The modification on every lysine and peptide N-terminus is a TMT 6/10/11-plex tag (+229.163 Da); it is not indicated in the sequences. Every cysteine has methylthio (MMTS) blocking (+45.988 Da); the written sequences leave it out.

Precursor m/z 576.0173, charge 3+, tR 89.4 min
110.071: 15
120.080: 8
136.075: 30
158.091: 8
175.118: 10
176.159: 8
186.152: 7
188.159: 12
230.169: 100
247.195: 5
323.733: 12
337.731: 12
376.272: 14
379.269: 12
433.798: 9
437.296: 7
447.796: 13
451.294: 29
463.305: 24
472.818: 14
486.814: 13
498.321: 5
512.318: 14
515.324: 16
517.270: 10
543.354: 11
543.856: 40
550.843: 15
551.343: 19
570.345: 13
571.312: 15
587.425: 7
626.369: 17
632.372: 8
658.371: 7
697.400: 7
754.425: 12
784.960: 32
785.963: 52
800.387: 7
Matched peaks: [(376.272, "y1 +K"), (463.305, "y2 +S"), (626.369, "y3 +Y"), (697.400, "y4 +A"), (754.425, "y5 +G"), (587.425, "b1 +K"), (337.731, "b2^2 +S"), (451.294, "b4^2 +LN"), (486.814, "b5^2 +A"), (515.324, "b6^2 +G"), (550.843, "b7^2 +A"), (632.372, "b8^2 +Y"), (570.345, "p-NH3^3"), (136.075, "imm(Y)"), (230.169, "intact tag"), (551.343, "b7^2 13C")]
Hits: {"KSLNAGAYSK": "99%"}
Modifications: only the fixed ones | Chemical formula: C69[13C]12H135N16[15N]3O21 | Theoretical neutral mass: 1725.0394 Da | Error: -5.4 ppm | Matched intensity: 50% | Bonds covered: 8 of 9 | Stretches of unproven order: L3-N4

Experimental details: The study covers Mus musculus and Rattus norvegicus. Proteolysis was carried out with trypsin. MS used: Q Exactive HF.